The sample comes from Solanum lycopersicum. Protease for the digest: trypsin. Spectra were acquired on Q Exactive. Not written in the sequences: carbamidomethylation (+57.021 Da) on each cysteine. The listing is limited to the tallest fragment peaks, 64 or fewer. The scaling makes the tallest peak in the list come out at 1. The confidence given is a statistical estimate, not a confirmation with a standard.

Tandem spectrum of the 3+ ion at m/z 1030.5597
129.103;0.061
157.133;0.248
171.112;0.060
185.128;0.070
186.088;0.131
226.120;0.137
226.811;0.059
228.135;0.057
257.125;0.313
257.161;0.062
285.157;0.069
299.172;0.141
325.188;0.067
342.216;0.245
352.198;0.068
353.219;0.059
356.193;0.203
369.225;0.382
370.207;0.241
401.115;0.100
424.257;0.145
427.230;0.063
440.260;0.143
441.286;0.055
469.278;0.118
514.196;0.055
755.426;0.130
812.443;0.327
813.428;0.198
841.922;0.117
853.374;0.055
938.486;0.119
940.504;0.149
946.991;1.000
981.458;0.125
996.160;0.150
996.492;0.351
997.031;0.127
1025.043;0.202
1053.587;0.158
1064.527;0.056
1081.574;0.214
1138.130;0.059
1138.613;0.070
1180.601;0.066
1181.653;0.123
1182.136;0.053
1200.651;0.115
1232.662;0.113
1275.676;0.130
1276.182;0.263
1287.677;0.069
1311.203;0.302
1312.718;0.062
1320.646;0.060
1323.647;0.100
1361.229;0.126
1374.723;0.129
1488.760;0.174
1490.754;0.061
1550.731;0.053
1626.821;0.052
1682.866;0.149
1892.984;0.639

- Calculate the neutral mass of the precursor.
  Result 3088.657 Da; calc: (m/z − 1.00728) × 3.

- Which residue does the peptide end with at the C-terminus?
  The residue is arginine (R).

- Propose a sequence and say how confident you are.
  ALGGAVASTSLLGVPLGHNSSFLQGPAFAPPR (confident, 99%)

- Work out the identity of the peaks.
  y(3)	369.225
y(4)	440.260
y(7)	755.426
y(8)	812.443
y(9)	940.504
y(10)	1053.587
y(11)	1200.651
y(12)	1287.677
y(13)	1374.723
y(14)	1488.760
y(15)²⁺	813.428
y(16)	1682.866
y(16)²⁺	841.922
y(18)	1892.984
y(18)²⁺	946.991
y(20)²⁺	1025.043
y(21)²⁺	1081.574
y(22)²⁺	1138.130
y(23)²⁺	1181.653
y(25)²⁺	1275.676
y(26)²⁺	1311.203
b(2)	185.128
b(4)	299.172
b(5)	370.207
b(6)	469.278
b(29)²⁺	1361.229
y(18)-NH3²⁺	938.486
b(5)-H2O	352.198
a(2)	157.133
a(5)	342.216
a(6)	441.286
internal LG	171.112
internal QG	186.088
internal GPA	226.120
internal LGG	228.135
internal GGAV	285.157
y(25)²⁺+i	1276.182

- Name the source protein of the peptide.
  arginase (A0A3Q7EK65), residues 53 to 84 (other genes whose proteins hold it: 1).